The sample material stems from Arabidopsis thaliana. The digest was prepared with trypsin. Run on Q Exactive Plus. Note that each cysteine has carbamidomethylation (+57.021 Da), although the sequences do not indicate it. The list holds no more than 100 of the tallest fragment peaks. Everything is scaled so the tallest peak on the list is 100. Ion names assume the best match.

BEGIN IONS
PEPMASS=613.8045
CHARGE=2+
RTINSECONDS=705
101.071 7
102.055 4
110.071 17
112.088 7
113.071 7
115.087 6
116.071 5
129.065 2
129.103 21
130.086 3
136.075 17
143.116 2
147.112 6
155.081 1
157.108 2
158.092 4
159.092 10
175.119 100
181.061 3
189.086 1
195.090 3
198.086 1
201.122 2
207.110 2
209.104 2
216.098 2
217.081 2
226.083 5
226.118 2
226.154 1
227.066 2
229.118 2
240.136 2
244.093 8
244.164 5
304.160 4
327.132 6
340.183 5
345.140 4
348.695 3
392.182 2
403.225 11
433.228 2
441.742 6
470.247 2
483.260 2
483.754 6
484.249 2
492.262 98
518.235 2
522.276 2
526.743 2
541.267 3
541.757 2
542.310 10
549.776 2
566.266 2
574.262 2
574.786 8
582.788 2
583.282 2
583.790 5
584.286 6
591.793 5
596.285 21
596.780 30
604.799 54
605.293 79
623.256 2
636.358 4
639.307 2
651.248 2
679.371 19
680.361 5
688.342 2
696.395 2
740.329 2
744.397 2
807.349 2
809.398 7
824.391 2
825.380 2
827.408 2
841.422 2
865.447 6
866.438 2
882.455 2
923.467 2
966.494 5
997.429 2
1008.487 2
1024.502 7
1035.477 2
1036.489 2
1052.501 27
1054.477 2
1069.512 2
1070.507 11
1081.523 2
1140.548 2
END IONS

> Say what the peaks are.
y1+ +R 175.119, y2+ +E 304.160, y3+ +V 403.225, y5+ +HR 696.395, y5++ 348.695, y6+ +W 882.455, y6++ 441.742, y7++ +T 492.262, y8++ +D 549.776, b2+ +QD 244.093, b3+ +T 345.140, b6+ +WHR 824.391, b8+ +VE 1052.501, b8++ 526.743, y1-H2O+ 157.108, y1-NH3+ 158.092, y4-NH3+ 542.310, y5-NH3+ 679.371, y5-NH3++ 340.183, y6-NH3+ 865.447, y6-NH3++ 433.228, y7-NH3+ 966.494, y7-H2O++ 483.260, y7-NH3++ 483.754, y8-NH3+ 1081.523, y8-NH3++ 541.267, b2-H2O+ 226.083, b2-NH3+ 227.066, b3-H2O+ 327.132, b5-NH3+ 651.248, b6-NH3+ 807.349, b8-NH3+ 1035.477, b8-NH3++ 518.235, a1+ 101.071, a2+ 216.098, a8+ 1024.502, precursor-H2O++ 604.799, precursor-NH3++ 605.293, DT-CO internal 189.086, VE-CO internal 201.122, DT internal 217.081, VE internal 229.118, HRVE internal 522.276, immonium E 102.055, immonium H 110.071, immonium R-NH3 112.088, immonium W 159.092, b8-NH3+ isotope 1036.489

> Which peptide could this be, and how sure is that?
QDTWHRVER
Reliability: 99%

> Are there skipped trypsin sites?
Yes: after R6 (1 in all).

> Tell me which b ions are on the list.
b2, b3, b6 and b8.